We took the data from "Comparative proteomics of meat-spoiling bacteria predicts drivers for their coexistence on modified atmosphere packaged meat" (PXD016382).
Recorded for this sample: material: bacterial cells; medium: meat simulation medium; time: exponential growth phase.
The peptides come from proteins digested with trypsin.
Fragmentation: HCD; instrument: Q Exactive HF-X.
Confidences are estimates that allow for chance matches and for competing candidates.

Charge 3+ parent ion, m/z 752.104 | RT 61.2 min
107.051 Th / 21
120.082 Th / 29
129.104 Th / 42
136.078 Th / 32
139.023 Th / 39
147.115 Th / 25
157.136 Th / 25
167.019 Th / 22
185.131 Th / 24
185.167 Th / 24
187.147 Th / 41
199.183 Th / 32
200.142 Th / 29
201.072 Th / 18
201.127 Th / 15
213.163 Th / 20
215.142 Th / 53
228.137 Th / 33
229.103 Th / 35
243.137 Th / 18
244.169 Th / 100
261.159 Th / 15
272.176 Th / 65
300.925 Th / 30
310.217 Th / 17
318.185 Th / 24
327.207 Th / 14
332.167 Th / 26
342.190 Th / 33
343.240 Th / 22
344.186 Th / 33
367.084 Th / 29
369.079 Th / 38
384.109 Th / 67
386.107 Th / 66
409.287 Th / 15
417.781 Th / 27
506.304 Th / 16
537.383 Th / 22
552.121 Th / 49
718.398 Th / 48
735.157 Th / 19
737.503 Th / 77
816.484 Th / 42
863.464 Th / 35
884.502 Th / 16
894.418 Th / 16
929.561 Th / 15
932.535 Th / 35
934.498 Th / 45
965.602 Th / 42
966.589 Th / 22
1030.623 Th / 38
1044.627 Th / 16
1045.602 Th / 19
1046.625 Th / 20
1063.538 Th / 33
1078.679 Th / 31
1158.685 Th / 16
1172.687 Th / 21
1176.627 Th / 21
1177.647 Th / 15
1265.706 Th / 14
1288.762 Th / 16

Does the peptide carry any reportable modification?
Yes, it bears deamidation on N14.

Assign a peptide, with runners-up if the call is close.
#1 SLKPVLVPMLIEAN(deam)EIYVPK [95%]

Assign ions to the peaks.
129.104 -> y1-H2O, 136.078 -> Y immonium, 147.115 -> y1, 201.127 -> b2, 244.169 -> y2, 310.217 -> internal PVL, 342.190 -> internal PML, 343.240 -> y3, 409.287 -> internal PVLV, 417.781 -> b8++, 506.304 -> y4, 737.503 -> b7, 863.464 -> y7, 934.498 -> y8, 965.602 -> b9, 1045.602 -> b19-H2O++, 1063.538 -> y9, 1078.679 -> b10, 1176.627 -> y10

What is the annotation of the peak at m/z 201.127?
m/z 201.127 is assigned as b2, that is, the first 2 residues (SL), charge 1+.

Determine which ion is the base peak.
Peak at m/z 244.169, assigned y2: the last 2 residues (PK), charge 1+.

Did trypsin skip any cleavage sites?
It has none.

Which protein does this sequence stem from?
YceD family protein (RAK27_15860, A0AAW9K9A7, Carnobacterium maltaromaticum), residues 71 to 90.